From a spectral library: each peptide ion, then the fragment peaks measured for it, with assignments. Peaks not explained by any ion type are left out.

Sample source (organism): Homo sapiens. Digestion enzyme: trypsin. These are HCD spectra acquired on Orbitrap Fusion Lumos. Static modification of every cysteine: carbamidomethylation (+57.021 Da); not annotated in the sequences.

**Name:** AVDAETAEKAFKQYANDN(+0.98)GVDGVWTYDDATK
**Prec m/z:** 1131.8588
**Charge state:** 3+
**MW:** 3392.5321
mass|Height|label
171.112|0.107|b2
187.071|0.072|internal-DA
248.159|0.094|y2
286.139|0.320|b3
316.114|0.070|internal-DAE
319.197|0.124|y3
357.177|0.084|b4
387.151|0.098|internal-DN(+0.98)GV
434.224|0.180|y4
549.251|0.225|y5
587.265|0.089|b6
631.325|0.073|b12++
640.290|0.066|b7-H2O
712.314|0.362|y6
813.361|0.535|y7
926.939|0.068|b17++
981.430|0.134|y8-H2O
999.439|1.000|y8
1155.530|0.637|y10
1243.619|0.107|b12-H2O
1261.642|0.194|b12
1270.557|0.643|y11
1369.628|0.226|y12
1389.695|0.148|b13
1404.144|0.070|y25++
1426.646|0.561|y13
1541.677|0.413|y14
1623.797|0.067|b15
1638.703|0.075|y15-H2O
1656.703|0.285|y15
1770.744|0.242|y16
1841.782|0.239|y17
P(correct): 90%

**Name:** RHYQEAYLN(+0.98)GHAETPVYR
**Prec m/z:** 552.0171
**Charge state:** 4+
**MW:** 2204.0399
mass|Height|label
175.118|0.249|y1
195.087|0.070|internal-GH
201.087|0.075|internal-EA
209.103|0.076|internal-HA
229.118|0.130|b3++
266.172|0.073|a2
293.148|0.316|b4++
294.167|0.437|b2
310.114|0.137|internal-N(+0.98)GH
321.156|0.072|y2-NH3
349.156|0.093|b5-NH3++
357.669|0.396|b5++
381.151|0.084|internal-N(+0.98)GHA
393.188|0.276|b6++
429.236|0.117|a3
457.231|0.403|b3
486.749|0.223|y8++
515.259|0.159|y9++
517.277|0.088|y4-NH3
534.304|0.515|y4
563.767|0.099|y10-H2O++
564.266|0.105|y10-H2O++ iso1
572.773|0.446|y10++
585.290|0.268|b4
629.315|0.256|y11++
635.352|0.412|y5
686.337|0.146|a5
710.847|0.138|y12++
714.333|0.331|b5
757.375|0.151|a6
764.394|0.562|y6
768.343|0.097|b6-NH3
785.369|0.354|b6
835.431|1.000|y7
920.444|0.103|a7
931.408|0.082|b7-NH3
948.432|0.164|b7
972.490|0.110|y8
1029.512|0.134|y9
1144.539|0.495|y10
1257.623|0.085|y11
P(correct): 99%

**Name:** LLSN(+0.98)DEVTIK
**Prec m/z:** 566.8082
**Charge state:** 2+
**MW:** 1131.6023
mass|Height|label
129.102|0.350|y1-H2O
147.112|0.172|y1
199.180|0.790|a2
227.175|0.181|b2
260.196|0.093|y2
361.244|0.206|y3
460.312|0.087|y4
589.354|0.105|y5
704.382|0.149|y6
819.409|0.197|y7
888.428|0.082|y8-H2O
906.441|1.000|y8
1019.524|0.161|y9
P(correct): 99%